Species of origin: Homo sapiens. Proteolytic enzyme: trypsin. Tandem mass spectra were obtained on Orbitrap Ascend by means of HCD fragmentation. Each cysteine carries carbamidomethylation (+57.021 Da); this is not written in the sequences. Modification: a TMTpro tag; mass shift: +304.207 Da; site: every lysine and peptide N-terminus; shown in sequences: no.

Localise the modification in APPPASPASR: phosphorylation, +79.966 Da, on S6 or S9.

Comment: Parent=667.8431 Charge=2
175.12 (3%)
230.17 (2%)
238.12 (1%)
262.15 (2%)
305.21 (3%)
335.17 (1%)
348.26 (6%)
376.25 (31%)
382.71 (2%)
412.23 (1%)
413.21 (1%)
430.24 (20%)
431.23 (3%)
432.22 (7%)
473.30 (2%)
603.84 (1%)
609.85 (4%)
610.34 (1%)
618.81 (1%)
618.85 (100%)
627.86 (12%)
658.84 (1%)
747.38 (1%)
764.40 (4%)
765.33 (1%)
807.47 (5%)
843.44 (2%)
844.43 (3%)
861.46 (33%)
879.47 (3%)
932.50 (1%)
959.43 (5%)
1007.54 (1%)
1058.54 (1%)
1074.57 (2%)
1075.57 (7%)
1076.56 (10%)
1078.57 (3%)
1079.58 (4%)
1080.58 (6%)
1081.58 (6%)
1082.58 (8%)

The modified site is S6, giving APPPAS[Phospho]PASR. Ion evidence (y2 at 262.15 and y4 at 430.24) fits S6, not S9.

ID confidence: secure
What each peak is: 175.12 -> y1, 262.15 -> y2, 305.21 -> whole tag, 348.26 -> a1, 376.25 -> b1, 382.71 -> y8-H3PO4++, 412.23 -> y4-H2O, 413.21 -> y4-NH3, 430.24 -> y4, 431.23 -> y9-H3PO4++, 473.30 -> b2, 618.85 -> precursor-H3PO4++, 658.84 -> precursor-H2O++, 764.40 -> y8-H3PO4, 765.33 -> y7, 807.47 -> b6-H3PO4, 861.46 -> y9-H3PO4, 959.43 -> y9